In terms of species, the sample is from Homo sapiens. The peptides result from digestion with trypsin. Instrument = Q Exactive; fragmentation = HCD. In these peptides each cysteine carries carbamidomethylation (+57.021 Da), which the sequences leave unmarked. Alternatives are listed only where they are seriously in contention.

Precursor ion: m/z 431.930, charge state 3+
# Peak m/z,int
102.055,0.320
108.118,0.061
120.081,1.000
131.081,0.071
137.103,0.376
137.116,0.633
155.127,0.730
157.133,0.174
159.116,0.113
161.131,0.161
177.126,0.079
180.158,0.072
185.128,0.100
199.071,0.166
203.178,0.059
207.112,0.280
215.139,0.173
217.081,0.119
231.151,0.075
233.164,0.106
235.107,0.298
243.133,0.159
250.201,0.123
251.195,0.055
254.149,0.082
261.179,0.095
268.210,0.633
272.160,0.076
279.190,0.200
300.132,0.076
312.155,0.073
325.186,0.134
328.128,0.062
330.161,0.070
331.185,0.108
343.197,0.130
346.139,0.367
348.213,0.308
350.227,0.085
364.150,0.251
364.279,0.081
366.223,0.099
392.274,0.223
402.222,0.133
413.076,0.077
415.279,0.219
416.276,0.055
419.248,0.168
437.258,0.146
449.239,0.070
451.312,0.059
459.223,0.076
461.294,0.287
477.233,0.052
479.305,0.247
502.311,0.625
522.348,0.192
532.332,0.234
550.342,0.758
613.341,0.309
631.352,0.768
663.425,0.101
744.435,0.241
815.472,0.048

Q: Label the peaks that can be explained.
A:
y(1) +K[Label:13C(6)15N(2)] 155.127
y(2) +L 268.210
y(3) +F 415.279
y(4) +S 502.311
y(5) +E 631.352
y(6) +L 744.435
y(7) +A 815.472
b(3) +K[Label:13C(6)15N(2)]AA 279.190
b(4) +L 392.274
b(5) +S 479.305
b(6) +A 550.342
b(7) +L 663.425
y(1)-18 137.116
y(2)-18 250.201
y(5)-18 613.341
b(3)-18 261.179
b(5)-18 461.294
b(5)-18^2 231.151
b(6)-18 532.332
a(2) 180.158
a(3) 251.195
a(4) 364.279
a(5) 451.312
a(6) 522.348
AL-28 internal 157.133
AL internal 185.128
ES-18 internal 199.071
SF-28 internal 207.112
LE-28 internal 215.139
ES internal 217.081
SF internal 235.107
LE internal 243.133
ALS-18 internal 254.149
ALS internal 272.160
AALS internal 343.197
ESF-18 internal 346.139
ESF internal 364.150
LESF internal 477.233
Imm-E 102.055
Imm-F 120.081

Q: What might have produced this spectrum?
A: K[Label:13C(6)15N(2)]AALSALESFLK[Label:13C(6)15N(2)]
Reliability: very strong

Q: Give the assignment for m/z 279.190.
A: You are looking at b(3) at m/z 279.190, which corresponds to the first 3 residues (KAA), charge 1+.

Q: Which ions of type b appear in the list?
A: b3, b4, b5, b6 and b7.

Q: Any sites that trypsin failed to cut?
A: Zero missed sites.

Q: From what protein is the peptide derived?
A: DNA-dependent protein kinase catalytic subunit (PRKDC, P78527), residues 310 to 321.